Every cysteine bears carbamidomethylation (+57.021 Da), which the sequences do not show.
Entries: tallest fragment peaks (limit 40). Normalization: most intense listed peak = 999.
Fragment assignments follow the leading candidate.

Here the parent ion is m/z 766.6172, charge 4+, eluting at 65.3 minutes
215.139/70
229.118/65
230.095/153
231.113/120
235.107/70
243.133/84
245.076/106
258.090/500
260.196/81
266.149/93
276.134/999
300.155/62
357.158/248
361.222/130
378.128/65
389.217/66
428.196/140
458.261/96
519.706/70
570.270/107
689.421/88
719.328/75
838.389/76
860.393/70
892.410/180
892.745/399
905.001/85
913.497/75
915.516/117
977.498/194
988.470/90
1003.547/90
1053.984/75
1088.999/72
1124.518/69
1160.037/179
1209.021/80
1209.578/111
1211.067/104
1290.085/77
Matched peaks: 276.134 b3, 357.158 internal PCV, 1160.037 y23++, 428.196 internal PCVA, 361.222 a4, 915.516 y9, 1209.578 y24++, 570.270 internal PCVAAA, 458.261 y9++, 689.421 y7, 260.196 y2, 1088.999 y21++, 1124.518 y22++, 389.217 b4
Sequence: GFAIPCVAAAMALDAGTQMFSPEATSGLIK plus a potassium ion in place of a proton (+37.956 Da), site not determined
ID confidence: uncertain
Alternative assignments: none in contention

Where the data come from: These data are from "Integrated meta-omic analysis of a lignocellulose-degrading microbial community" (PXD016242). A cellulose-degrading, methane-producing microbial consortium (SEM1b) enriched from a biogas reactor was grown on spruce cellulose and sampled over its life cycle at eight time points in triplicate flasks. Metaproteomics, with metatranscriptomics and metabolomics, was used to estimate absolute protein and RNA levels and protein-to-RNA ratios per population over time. The digesting enzyme was trypsin. Acquisition details: instrument Q Exactive, fragmentation HCD.